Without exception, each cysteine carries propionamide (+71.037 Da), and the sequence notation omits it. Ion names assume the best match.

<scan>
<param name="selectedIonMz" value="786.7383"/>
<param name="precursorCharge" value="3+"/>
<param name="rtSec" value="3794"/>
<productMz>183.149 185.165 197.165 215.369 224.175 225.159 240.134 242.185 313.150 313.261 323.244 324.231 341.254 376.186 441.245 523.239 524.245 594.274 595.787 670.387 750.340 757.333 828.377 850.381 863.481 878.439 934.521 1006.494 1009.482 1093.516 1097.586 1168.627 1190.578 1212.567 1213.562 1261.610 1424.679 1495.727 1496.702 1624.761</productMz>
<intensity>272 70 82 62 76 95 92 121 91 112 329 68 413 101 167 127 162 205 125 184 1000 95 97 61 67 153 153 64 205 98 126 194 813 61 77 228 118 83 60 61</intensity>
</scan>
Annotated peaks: nothing assigned
Best match: no reliable match

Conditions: Viral lysates: SDS lysis, SDS-PAGE and in-gel trypsin digestion, 60 min gradient. Cells: SDS lysis, bead beating and sonication, S-Trap in-solution trypsin digestion, 120 min gradient. Nano-LC-MS/MS on Q Exactive Plus or HF, positive mode, data-dependent HCD. Recorded for this sample: method: Q Exactive HF. Peptides were produced with trypsin as the protease. Fragmentation type: HCD.